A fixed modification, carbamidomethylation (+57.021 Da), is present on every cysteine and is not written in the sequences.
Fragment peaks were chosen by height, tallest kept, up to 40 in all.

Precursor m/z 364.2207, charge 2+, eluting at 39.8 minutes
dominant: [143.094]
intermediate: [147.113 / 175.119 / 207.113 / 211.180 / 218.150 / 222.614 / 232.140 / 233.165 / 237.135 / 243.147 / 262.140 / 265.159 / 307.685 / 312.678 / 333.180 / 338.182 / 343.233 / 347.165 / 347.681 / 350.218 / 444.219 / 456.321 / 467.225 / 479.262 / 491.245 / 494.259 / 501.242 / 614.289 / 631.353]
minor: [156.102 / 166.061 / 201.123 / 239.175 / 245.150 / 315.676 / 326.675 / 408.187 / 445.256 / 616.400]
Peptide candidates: {"DGVLPVK": "highly likely, 90%"}
Mods: none; Formula: C33H58N8O10; Theoretical neutral mass: 726.4276 Da; Precursor mass error: -1.0 ppm; Protein match: RAB3 GTPase activating non-catalytic protein subunit 2 (RAB3GAP2, A0AAA9T768); Organism: Bos taurus
What each peak is:
147.11 → y1+
343.23 → y3+
456.32 → y4+
Likely interfering peptide: VHIEIGPDGR, charge 3, m/z 364.87; its peaks: y1+ 175.12, y2+ 232.14, b2+ 237.14, y3+ 347.17, b3+ 350.22, y4+ 444.22, b4+ 479.26, y5+ 501.24

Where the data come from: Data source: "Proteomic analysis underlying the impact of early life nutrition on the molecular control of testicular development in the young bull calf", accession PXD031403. The sample derives from Bos taurus. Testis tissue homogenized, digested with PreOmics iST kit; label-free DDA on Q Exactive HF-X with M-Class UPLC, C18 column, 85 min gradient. Recorded for this sample: material: testes parenchyma. Peptides were produced with trypsin as the protease. Fragmentation: HCD.